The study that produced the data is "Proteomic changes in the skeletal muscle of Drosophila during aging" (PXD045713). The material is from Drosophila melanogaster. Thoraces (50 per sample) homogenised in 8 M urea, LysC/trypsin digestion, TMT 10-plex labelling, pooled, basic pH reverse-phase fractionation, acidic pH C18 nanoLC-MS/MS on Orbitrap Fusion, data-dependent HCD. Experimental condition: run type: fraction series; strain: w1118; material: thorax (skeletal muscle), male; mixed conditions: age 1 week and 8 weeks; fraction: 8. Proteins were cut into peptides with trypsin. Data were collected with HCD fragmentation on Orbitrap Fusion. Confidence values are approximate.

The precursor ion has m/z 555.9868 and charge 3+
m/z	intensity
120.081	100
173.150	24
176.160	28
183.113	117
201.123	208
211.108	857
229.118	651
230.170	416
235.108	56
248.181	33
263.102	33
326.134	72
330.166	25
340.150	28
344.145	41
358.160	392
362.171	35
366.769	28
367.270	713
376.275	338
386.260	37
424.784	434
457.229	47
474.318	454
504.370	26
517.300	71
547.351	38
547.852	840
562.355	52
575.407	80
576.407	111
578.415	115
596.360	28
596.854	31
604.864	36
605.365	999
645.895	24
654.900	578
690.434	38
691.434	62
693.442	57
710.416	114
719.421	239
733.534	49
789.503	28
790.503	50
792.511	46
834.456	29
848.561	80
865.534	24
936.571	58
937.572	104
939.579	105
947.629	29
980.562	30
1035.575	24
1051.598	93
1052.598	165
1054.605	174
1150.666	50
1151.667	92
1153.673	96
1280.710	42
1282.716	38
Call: [Acetyl]-SVEVDFVDK[TMT6plex]K[TMT6plex]
Match probability: 99%
Mass error: -0.3 ppm | Cleavages seen: 8 of 9 | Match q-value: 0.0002 | Protein: Septin-2 (Septin2, P54359) | Position in protein: 2-11 | Organism: Drosophila melanogaster | Order taken from the database: S1-V2
Matched peaks: 605.365 -> y6 2+, 211.108 -> b2-H2O, 547.852 -> y5 2+, 367.270 -> y2 2+, 229.118 -> b2, 654.900 -> y7 2+, 474.318 -> y4 2+, 424.784 -> y3 2+, 230.170 -> intact tag, 358.160 -> b3, 376.275 -> y1, 719.421 -> y8 2+, 201.123 -> a2, 710.416 -> y8-H2O 2+, 120.081 -> Imm-F, 848.561 -> y3, 326.134 -> internal EVD-H2O, 235.108 -> internal DF-CO, 733.534 -> y2, 457.229 -> b4, 344.145 -> internal EVD, 362.171 -> internal VDF, 263.102 -> internal DF, 596.854 -> y6-NH3 2+, 947.629 -> y4, 596.360 -> y6-H2O 2+, 340.150 -> b3-H2O, 330.166 -> a3, 645.895 -> y7-H2O 2+